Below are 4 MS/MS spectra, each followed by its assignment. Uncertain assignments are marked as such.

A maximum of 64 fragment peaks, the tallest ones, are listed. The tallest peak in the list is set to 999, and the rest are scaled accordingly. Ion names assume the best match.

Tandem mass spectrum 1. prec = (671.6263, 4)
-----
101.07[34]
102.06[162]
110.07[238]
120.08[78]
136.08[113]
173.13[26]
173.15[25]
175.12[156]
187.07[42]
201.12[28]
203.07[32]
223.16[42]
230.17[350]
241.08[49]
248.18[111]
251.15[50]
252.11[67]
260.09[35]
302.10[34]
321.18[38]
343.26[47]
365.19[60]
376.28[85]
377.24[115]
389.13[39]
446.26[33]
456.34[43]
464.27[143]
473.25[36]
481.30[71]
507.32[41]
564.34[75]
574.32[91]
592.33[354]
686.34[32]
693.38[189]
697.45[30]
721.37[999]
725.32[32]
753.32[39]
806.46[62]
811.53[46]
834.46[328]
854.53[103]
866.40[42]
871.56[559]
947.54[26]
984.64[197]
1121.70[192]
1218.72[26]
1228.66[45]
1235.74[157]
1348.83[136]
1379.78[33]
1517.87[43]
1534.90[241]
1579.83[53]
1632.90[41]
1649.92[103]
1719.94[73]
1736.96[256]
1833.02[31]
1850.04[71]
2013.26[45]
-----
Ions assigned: 175.12 -> y1, 871.56 -> y5, 984.64 -> y6, 1121.70 -> y7, 1235.74 -> y8, 1348.83 -> y9, 1534.90 -> y11, 1649.92 -> y12, 1736.96 -> y13, 1850.04 -> y14, 377.24 -> b1, 464.27 -> b2, 592.33 -> b3, 721.37 -> b4, 834.46 -> b5, 947.54 -> b6, 854.53 -> y5-NH3, 1218.72 -> y8-NH3, 1517.87 -> y11-NH3, 1632.90 -> y12-NH3, 1719.94 -> y13-NH3, 1833.02 -> y14-NH3, 446.26 -> b2-H2O, 574.32 -> b3-H2O, 564.34 -> a3, 693.38 -> a4, 806.46 -> a5, 173.13 -> LS-CO internal, 187.07 -> GE internal, 201.12 -> LS internal, 203.07 -> SN[+0.9840] internal, 223.16 -> HL-CO internal, 251.15 -> HL internal, 252.11 -> NH internal, 260.09 -> SN[+0.9840]G internal, 302.10 -> N[+0.9840]GE internal, 365.19 -> LNH internal, 389.13 -> SN[+0.9840]GE internal, 697.45 -> PLK[+229.1629]E internal, 101.07 -> Q immonium, 102.06 -> E immonium, 110.07 -> H immonium, 120.08 -> F immonium, 230.17 -> intact tag
ID: [+229.1629]-FSQELLSN[+0.9840]GELNHLPLK[+229.1629]ER
Confidence in the match: near certain
Mods: a TMT 6/10/11-plex tag on the N-terminus, deamidation on N8 and a TMT 6/10/11-plex tag on K17; Backbone bonds with an ion: 14 of 18; Measured neutral mass: 2682.476 Da

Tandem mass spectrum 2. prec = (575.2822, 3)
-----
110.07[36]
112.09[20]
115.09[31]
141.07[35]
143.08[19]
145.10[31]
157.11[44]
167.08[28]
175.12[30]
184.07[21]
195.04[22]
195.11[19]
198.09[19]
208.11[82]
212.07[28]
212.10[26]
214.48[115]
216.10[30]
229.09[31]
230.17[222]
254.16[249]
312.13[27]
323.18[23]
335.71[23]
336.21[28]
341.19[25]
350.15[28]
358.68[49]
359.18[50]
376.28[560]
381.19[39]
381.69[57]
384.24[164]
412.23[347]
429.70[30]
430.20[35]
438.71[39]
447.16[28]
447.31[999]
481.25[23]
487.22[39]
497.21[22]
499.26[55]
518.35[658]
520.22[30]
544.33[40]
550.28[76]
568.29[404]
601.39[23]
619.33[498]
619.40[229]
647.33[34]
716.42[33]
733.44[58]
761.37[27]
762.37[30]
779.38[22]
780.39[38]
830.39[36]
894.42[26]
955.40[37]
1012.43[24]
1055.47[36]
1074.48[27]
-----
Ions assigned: none
ID: no peptide assigned
Measured neutral mass: 1722.825 Da

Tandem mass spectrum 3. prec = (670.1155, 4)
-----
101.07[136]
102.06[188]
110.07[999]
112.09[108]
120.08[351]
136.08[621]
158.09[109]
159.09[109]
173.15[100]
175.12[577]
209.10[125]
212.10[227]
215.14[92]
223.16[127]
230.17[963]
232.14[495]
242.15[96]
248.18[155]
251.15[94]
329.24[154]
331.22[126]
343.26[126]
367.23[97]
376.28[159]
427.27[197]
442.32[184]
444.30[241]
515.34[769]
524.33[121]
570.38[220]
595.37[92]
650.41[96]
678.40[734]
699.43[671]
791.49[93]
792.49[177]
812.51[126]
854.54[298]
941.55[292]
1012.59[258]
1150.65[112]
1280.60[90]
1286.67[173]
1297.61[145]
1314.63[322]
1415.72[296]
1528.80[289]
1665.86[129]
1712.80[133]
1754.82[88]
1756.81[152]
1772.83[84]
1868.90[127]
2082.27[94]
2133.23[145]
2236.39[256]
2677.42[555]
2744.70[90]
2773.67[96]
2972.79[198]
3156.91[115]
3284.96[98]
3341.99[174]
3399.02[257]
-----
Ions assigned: 175.12 -> y1, 331.22 -> y2, 444.30 -> y3, 427.27 -> y7^2, 329.24 -> b1, 442.32 -> b2, 570.38 -> b3, 699.43 -> b4, 812.51 -> b5, 941.55 -> b6, 1012.59 -> b7, 158.09 -> y1-NH3, 524.33 -> y4-NH3, 595.37 -> y5-NH3, 101.07 -> Q immonium, 102.06 -> E immonium, 110.07 -> H immonium, 112.09 -> R-NH3 immonium, 230.17 -> intact tag
ID: [+229.1629]-VLQEIEAHIEGMEDLQAPLRR picked at isotope +1
Confidence in the match: near certain
Mods: a TMT 6/10/11-plex tag on the N-terminus; Backbone bonds with an ion: 11 of 20; Measured neutral mass: 2676.433 Da (M+1 peak)

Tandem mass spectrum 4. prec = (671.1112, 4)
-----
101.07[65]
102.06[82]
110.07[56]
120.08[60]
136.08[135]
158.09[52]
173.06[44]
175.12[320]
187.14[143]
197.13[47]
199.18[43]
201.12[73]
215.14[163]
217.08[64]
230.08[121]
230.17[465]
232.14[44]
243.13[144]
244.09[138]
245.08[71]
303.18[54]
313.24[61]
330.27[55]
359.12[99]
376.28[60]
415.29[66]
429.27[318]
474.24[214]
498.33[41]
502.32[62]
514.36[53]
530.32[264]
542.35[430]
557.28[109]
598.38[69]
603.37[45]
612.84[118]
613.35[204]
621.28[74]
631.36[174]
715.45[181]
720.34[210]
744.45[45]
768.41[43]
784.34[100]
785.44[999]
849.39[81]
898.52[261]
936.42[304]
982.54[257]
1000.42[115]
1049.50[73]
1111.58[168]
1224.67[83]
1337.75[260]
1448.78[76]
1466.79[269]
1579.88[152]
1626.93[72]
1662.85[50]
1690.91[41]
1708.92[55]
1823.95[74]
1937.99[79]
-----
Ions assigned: 175.12 -> y1, 982.54 -> y6, 1111.58 -> y7, 1224.67 -> y8, 612.84 -> y8^2, 1337.75 -> y9, 1466.79 -> y10, 1579.88 -> y11, 1708.92 -> y12, 1823.95 -> y13, 1937.99 -> y14, 173.06 -> b2, 530.32 -> b3, 631.36 -> b4, 744.45 -> b5, 158.09 -> y1-NH3, 1448.78 -> y10-H2O, 1690.91 -> y12-H2O, 613.35 -> b4-H2O, 502.32 -> a3, 603.37 -> a4, 359.12 -> NDE internal, 102.06 -> E immonium, 120.08 -> F immonium, 230.17 -> intact tag
ID: DGK[+229.1629]TLNDELEIIEGMK[+229.1629]FDR
Confidence in the match: near certain
Mods: a TMT 6/10/11-plex tag on K3 and a TMT 6/10/11-plex tag on K16; Backbone bonds with an ion: 13 of 18; Measured neutral mass: 2680.416 Da

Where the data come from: Species of origin: Homo sapiens. Cleavage enzyme: trypsin. The instrument used was Q Exactive HF-X. Peaks come from MaxQuant's processed lists, in which most multiply charged fragments are given as 1+.